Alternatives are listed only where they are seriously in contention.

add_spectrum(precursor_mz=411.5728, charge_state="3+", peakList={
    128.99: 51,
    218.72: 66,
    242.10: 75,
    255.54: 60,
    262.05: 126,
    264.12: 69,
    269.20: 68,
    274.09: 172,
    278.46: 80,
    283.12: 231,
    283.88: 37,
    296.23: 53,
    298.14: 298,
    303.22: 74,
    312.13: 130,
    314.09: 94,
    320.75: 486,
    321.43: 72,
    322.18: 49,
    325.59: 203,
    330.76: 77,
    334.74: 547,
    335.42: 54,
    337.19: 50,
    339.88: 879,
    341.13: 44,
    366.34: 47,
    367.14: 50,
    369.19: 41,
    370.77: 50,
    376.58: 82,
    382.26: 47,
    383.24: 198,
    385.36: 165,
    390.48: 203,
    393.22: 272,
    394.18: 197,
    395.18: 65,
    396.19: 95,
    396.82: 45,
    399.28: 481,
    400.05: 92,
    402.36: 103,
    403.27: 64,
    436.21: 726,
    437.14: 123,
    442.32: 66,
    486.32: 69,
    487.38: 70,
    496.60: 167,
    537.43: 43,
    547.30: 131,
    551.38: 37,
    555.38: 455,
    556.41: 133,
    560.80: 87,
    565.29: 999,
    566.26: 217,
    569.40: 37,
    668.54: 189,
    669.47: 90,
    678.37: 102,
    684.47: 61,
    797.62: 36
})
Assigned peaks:
262.05  y2 +SR
436.21  y3 +C[Propionamide]
218.72  y3++
565.29  y4 +E
283.12  y4++
678.37  y5 +L
339.88  y5++
396.19  y6++ +L
496.60  y8++ +VT
560.80  y9++ +K
442.32  b4
555.38  b5 +L
668.54  b6 +L
334.74  b6++
797.62  b7 +E
399.28  b7++
486.32  b8++ +C[Propionamide]
547.30  y4-H2O
537.43  b5-H2O
390.48  b7-H2O++
437.14  y3 13C
556.41  b5 13C
566.26  y4 13C
669.47  b6 13C
Best hit: LKVTLLEC[Propionamide]SR
Confidence in the match: 90%
PTMs: propionamide on C8
Molecular formula: C53H97N15O16S
Precursor mass error: +0.6 ppm
Cleavages seen: 7 of 9
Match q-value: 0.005
From protein: PDZ domain-containing protein 8 (Pdzd8, B9EJ80)
Protein positions: 322-331
Protein's organism: Mus musculus
Measured neutral mass: 1231.697 Da

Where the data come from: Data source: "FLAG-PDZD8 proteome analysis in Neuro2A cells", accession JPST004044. Sample origin: Mus musculus. The sample: strain: Neuro2A; material: cells; extract: FLAG immunoprecipitate. Protease for the digest: trypsin. Spectrometer: LTQ Orbitrap. Fragment masses are of low resolution, good to about 0.5 m/z.